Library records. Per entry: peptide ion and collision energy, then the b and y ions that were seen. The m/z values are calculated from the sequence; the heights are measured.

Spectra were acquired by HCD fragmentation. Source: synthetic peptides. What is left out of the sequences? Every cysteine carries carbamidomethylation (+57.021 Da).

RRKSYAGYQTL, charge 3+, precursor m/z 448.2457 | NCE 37
132.102; 0.518 "y1"
157.108; 0.064 "b2(2+)"
233.150; 0.386 "y2"
313.210; 0.033 "b2"
361.208; 0.041 "y3"
381.722; 0.112 "b6(2+)"
410.233; 0.945 "b7(2+)"
491.764; 1.000 "b8(2+)"
555.794; 0.782 "b9(2+)"
606.318; 0.062 "b10(2+)"
819.458; 0.085 "b7"
982.522; 0.057 "b8"

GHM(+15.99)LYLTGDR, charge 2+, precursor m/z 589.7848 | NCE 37
175.119; 0.353 "y1"
195.088; 1.000 "b2"
290.146; 0.009 "y2"
342.123; 0.253 "b3"
347.167; 0.068 "y3"
448.215; 0.157 "y4"
455.207; 0.048 "b4"
561.299; 0.247 "y5"
618.270; 0.013 "b5"
724.362; 0.423 "y6"
837.446; 0.498 "y7"
984.482; 0.073 "y8"

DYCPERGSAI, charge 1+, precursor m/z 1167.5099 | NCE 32
439.128; 0.098 "b3"
503.294; 0.204 "y5"
729.389; 0.098 "y7"
821.325; 0.166 "b6"
1052.483; 1.000 "y9"

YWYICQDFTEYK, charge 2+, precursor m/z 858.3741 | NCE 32
147.113; 0.049 "y1"
310.176; 0.170 "y2"
350.150; 1.000 "b2"
439.219; 0.065 "y3"
513.213; 0.182 "b3"
540.266; 0.156 "y4"
545.729; 0.031 "y8(2+)"
602.271; 0.005 "y9(2+)"
626.297; 0.017 "b4"
687.335; 0.159 "y5"
802.362; 0.148 "y6"
914.387; 0.018 "b6"
930.420; 0.106 "y7"
1090.451; 0.503 "y8"
1203.535; 0.321 "y9"
1366.598; 0.455 "y10"
1552.678; 0.011 "y11"

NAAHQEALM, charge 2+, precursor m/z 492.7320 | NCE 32
150.058; 0.943 "y1"
186.087; 0.144 "b2"
257.124; 0.026 "b3"
263.142; 0.190 "y2"
326.146; 0.077 "b6(2+)"
361.664; 0.053 "b7(2+)"
394.183; 0.247 "b4"
651.284; 0.584 "b6"
722.322; 1.000 "b7"
835.406; 0.164 "b8"

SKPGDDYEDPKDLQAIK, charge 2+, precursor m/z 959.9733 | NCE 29
147.113; 0.033 "y1"
216.134; 0.058 "b2"
260.197; 0.042 "y2"
313.187; 0.020 "b3"
331.234; 0.059 "y3"
459.293; 0.027 "y4"
485.235; 0.026 "b5"
572.377; 0.087 "y5"
600.262; 0.042 "b6"
660.346; 0.012 "y11(2+)"
674.289; 0.008 "b12(2+)"
687.404; 0.031 "y6"
717.859; 0.021 "y12(2+)"
730.831; 0.009 "b13(2+)"
763.326; 0.009 "b7"
775.373; 0.020 "y13(2+)"
803.883; 0.023 "y14(2+)"
815.499; 0.010 "y7"
830.378; 0.030 "b15(2+)"
852.410; 1.000 "y15(2+)"
886.921; 0.042 "b16(2+)"
892.368; 0.029 "b8"
912.551; 0.437 "y8"
916.457; 0.030 "y16(2+)"
1007.395; 0.210 "b9"
1027.578; 0.059 "y9"
1156.621; 0.044 "y10"
1319.684; 0.048 "y11"
1347.570; 0.025 "b12"
1434.711; 0.023 "y12"
1460.654; 0.012 "b13"
1588.713; 0.020 "b14"
1606.760; 0.013 "y14"
1703.812; 0.057 "y15"

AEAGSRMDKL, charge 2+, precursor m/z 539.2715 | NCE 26
132.102; 0.156 "y1"
201.087; 0.849 "b2"
260.197; 0.224 "y2"
272.124; 0.176 "b3"
439.232; 0.897 "y8(2+)"
473.724; 0.280 "b9(2+)"
503.753; 0.280 "y9(2+)"
806.419; 0.379 "y7"
818.346; 0.344 "b8"
877.456; 1.000 "y8"

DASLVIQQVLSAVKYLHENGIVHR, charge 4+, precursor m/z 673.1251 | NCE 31
175.119; 0.072 "y1"
187.071; 0.395 "b2"
274.103; 0.495 "b3"
312.178; 0.030 "y2"
387.187; 0.288 "b4"
411.246; 0.047 "y3"
481.252; 0.096 "y8(2+)"
486.256; 0.200 "b5"
524.330; 0.016 "y4"
537.794; 0.027 "y9(2+)"
541.630; 0.035 "y14(3+)"
579.325; 0.061 "y15(3+)"
581.352; 0.067 "y5"
599.340; 0.027 "b6"
612.348; 0.044 "y16(3+)"
619.325; 0.068 "y10(2+)"
655.034; 0.126 "y17(3+)"
683.373; 0.082 "y11(2+)"
695.395; 0.091 "y6"
697.720; 0.374 "y18(3+)"
727.398; 0.016 "b7"
732.907; 0.092 "y12(2+)"
735.415; 1.000 "y19(3+)"
768.426; 0.841 "y13(2+)"
768.438; 0.841 "y20(3+)"
793.441; 0.052 "b22(3+)"
806.132; 0.164 "y21(3+)"
811.942; 0.397 "y14(2+)"
824.437; 0.093 "y7"
835.143; 0.223 "y22(3+)"
868.484; 0.571 "y15(2+)"
918.018; 0.347 "y16(2+)"
961.496; 0.093 "y8"
982.047; 0.468 "y17(2+)"
1046.077; 0.215 "y18(2+)"
1074.580; 0.033 "y9"
1102.619; 0.094 "y19(2+)"
1152.153; 0.020 "y20(2+)"
1237.644; 0.032 "y10"
1365.739; 0.014 "y11"

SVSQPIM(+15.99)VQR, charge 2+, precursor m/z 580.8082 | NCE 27
175.119; 0.025 "y1"
187.108; 0.240 "b2"
274.140; 0.048 "b3"
303.178; 0.025 "y2"
331.686; 0.004 "y5(2+)"
380.213; 0.252 "y6(2+)"
402.198; 0.036 "b4"
402.246; 0.022 "y3"
444.242; 0.017 "y7(2+)"
487.758; 0.061 "y8(2+)"
499.251; 0.003 "b5"
537.292; 0.006 "y9(2+)"
549.281; 0.054 "y4"
612.335; 0.005 "b6"
662.365; 0.037 "y5"
759.418; 1.000 "y6"
858.439; 0.002 "b8"
887.477; 0.053 "y7"
974.509; 0.215 "y8"
986.498; 0.003 "b9"

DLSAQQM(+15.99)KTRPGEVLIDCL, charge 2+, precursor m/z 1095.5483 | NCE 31
229.118; 0.762 "b2"
292.133; 1.000 "y2"
316.150; 0.795 "b3"
387.187; 0.262 "b4"
407.159; 0.495 "y3"
515.246; 0.418 "b5"
520.244; 0.200 "y4"
633.328; 0.222 "y5"
643.305; 0.361 "b6"
835.930; 0.141 "b15(2+)"
892.472; 0.234 "b16(2+)"
937.977; 0.123 "y16(2+)"
949.986; 0.231 "b17(2+)"
1015.513; 0.525 "y9"
1171.614; 0.199 "y10"
1175.584; 0.215 "b10"
1272.662; 0.250 "y11"

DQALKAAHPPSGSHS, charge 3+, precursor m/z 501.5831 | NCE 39
106.050; 0.123 "y1"
243.109; 0.260 "y2"
244.093; 0.885 "b2"
286.127; 0.287 "y6(2+)"
315.130; 0.575 "b3"
330.141; 0.088 "y3"
334.654; 0.603 "y7(2+)"
387.162; 0.093 "y4"
403.183; 0.031 "y8(2+)"
418.225; 0.050 "b8(2+)"
428.214; 0.075 "b4"
474.194; 0.165 "y5"
538.268; 0.080 "y11(2+)"
556.309; 0.032 "b5"
571.247; 0.729 "y6"
594.810; 0.047 "y12(2+)"
627.346; 0.112 "b6"
630.328; 0.053 "y13(2+)"
630.820; 0.073 "b13(2+)"
668.300; 1.000 "y7"
698.383; 0.125 "b7"
805.359; 0.052 "y8"
835.442; 0.169 "b8"
876.396; 0.046 "y9"
947.433; 0.052 "y10"
1075.528; 0.019 "y11"

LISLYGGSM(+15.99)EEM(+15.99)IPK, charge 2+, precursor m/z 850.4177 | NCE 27
147.113; 0.158 "y1"
227.175; 0.424 "b2"
244.166; 0.706 "y2"
314.207; 0.419 "b3"
357.250; 0.100 "y3"
427.292; 0.121 "b4"
637.276; 0.451 "y11(2+)"
693.818; 0.147 "y12(2+)"
737.334; 0.151 "y13(2+)"
762.370; 0.089 "y6"
996.438; 0.124 "y8"
1053.459; 0.253 "y9"
1110.481; 1.000 "y10"
1273.544; 0.932 "y11"
1386.628; 0.154 "y12"
1473.660; 0.316 "y13"

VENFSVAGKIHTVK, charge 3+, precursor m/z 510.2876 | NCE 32
147.113; 0.342 "y1"
229.118; 0.910 "b2"
246.181; 0.224 "y2"
343.161; 0.150 "b3"
347.229; 0.252 "y3"
391.748; 0.082 "y7(2+)"
427.266; 0.301 "y8(2+)"
476.801; 0.177 "y9(2+)"
484.288; 0.402 "y4"
490.230; 0.011 "b4"
520.317; 0.503 "y10(2+)"
577.262; 0.043 "b5"
593.851; 0.424 "y11(2+)"
597.372; 0.264 "y5"
650.872; 0.804 "y12(2+)"
715.394; 0.682 "y13(2+)"
725.467; 0.118 "y6"
782.488; 0.650 "y7"
853.525; 1.000 "y8"
952.594; 0.310 "y9"
1039.626; 0.560 "y10"
1186.694; 0.043 "y11"